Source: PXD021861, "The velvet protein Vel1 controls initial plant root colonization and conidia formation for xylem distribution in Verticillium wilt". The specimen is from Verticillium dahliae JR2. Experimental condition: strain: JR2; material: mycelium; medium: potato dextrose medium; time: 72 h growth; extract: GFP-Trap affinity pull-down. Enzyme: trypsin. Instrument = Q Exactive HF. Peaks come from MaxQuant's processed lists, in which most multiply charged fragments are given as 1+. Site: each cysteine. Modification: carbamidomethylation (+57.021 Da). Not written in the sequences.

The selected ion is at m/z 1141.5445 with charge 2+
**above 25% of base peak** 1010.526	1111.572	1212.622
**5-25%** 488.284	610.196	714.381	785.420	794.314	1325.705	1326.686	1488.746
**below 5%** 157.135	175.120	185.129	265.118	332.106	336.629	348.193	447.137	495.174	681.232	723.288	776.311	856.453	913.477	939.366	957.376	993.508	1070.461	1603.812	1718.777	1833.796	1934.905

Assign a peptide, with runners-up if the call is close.
ALYTDDDYLTTPGAAPEAIER
Match confidence: 0.99
Could also be: none found

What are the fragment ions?
a2+ 157.135; y1+ 175.120; b2+ 185.129; internal-YT 265.118; internal-TDD 332.106; b3+ 348.193; internal-TDDD 447.137; y4+ 488.284; internal-YTDD 495.174; y6+ 714.381; b7-H2O+ 776.311; y7+ 785.420; b7+ 794.314; y8+ 856.453; y9+ 913.477; b8-H2O+ 939.366; b8+ 957.376; y10-NH3+ 993.508; y10+ 1010.526; b9+ 1070.461; y11+ 1111.572; y12+ 1212.622; y13+ 1325.705; y14+ 1488.746; y15+ 1603.812; y18+ 1934.905

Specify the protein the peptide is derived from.
Rab GDP dissociation inhibitor (BJF96_g142, A0A2J8CHB7), residues 199 to 219.